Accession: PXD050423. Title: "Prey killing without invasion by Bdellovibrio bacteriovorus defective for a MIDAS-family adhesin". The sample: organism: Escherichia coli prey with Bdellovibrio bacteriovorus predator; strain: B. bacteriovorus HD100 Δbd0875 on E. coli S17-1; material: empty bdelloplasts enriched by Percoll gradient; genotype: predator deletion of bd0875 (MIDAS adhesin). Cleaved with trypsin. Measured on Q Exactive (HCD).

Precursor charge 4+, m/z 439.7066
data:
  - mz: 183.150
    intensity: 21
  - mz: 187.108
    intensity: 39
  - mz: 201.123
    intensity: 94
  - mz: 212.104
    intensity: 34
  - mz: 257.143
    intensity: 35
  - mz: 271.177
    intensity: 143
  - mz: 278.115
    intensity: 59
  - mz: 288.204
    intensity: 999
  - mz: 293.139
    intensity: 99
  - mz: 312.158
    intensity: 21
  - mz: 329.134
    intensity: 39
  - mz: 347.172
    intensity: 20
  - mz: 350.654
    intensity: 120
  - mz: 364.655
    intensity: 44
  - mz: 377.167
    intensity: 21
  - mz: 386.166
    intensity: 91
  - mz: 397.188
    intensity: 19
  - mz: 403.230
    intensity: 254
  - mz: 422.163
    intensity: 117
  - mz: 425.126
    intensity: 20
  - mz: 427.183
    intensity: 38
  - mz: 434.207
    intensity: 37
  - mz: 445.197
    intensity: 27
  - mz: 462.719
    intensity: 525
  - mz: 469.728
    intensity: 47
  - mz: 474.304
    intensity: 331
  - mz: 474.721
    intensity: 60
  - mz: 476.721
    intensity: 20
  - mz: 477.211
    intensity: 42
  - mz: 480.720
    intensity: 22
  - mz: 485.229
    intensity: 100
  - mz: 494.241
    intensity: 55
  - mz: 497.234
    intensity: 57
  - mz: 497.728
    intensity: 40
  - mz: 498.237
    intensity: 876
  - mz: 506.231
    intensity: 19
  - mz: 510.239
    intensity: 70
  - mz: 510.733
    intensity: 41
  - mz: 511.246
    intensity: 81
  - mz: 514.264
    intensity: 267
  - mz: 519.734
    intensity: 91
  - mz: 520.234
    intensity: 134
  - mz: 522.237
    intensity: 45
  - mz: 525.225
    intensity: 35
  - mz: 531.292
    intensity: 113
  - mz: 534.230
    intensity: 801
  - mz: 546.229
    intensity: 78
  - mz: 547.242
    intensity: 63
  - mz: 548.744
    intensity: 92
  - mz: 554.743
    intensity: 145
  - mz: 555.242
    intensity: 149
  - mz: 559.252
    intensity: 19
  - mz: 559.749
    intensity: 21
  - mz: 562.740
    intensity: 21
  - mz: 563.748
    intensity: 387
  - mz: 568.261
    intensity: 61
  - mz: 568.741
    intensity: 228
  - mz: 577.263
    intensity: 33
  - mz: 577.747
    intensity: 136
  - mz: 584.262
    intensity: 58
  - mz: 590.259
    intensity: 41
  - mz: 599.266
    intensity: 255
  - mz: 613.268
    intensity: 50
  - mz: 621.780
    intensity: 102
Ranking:
1) GGYFPVPPVDSAQDIR + a calcium ion in place of two protons (+37.947 Da) (site open) (confidence 40%)
Ions assigned: 288.204 y2 | 514.264 y4-NH3 | 403.230 y3 | 271.177 y2-NH3 | 531.292 y4 | 519.734 y9^2 | 568.261 y10^2 | 278.115 b3 | 494.241 a5 | 522.237 b5 | 510.733 y9-H2O^2 | 257.143 y4-H2O^2 | 559.749 y10-NH3^2 | 559.252 y10-H2O^2